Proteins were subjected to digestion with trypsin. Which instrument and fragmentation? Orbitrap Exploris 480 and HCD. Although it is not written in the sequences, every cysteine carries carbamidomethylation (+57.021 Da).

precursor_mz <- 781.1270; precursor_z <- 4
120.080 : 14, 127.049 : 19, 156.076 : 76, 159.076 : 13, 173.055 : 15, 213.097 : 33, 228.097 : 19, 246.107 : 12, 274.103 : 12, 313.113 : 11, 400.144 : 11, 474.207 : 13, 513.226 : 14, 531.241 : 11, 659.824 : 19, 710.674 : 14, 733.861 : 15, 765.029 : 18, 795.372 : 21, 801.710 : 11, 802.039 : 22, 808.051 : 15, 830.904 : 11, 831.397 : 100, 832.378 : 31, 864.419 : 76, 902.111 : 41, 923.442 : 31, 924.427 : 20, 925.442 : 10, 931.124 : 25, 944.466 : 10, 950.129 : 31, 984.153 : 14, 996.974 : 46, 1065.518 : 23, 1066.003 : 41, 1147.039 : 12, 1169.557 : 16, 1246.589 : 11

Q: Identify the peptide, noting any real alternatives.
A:
#1 GDTGSLVAQYHFGQAGVDSLRPYVEGGFGH (confidence 0.99)

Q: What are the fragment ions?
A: 120.080 is imm(F), 156.076 is y1, 159.076 is internal-TG, 173.055 is b2, 213.097 is y2, 246.107 is a3, 274.103 is b3, 313.113 is b4-H2O, 400.144 is b5-H2O, 474.207 is y5, 513.226 is b6-H2O, 531.241 is b6, 659.824 is y12^2+, 710.674 is y20^3+, 765.029 is y21^3+, 795.372 is b16^2+, 830.904 is y16^2+, 831.397 is y23^3+, 864.419 is y24^3+, 902.111 is y25^3+, 923.442 is y18^2+, 931.124 is y26^3+, 950.129 is y27^3+, 996.974 is y19^2+, 1065.518 is y20^2+, 1147.039 is y21^2+, 1246.589 is y23^2+

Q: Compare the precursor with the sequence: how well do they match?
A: That is an error of +3.2 ppm, since the calculated m/z is 781.1245.

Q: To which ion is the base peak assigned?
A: m/z 831.397 is labelled y23^3+, which refers to the last 23 residues (AQYHFGQAGVDSLRPYVEGGFGH), charge 3+.

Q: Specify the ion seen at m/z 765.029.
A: The ion y21^3+ accounts for m/z 765.029: the last 21 residues (YHFGQAGVDSLRPYVEGGFGH), charge 3+.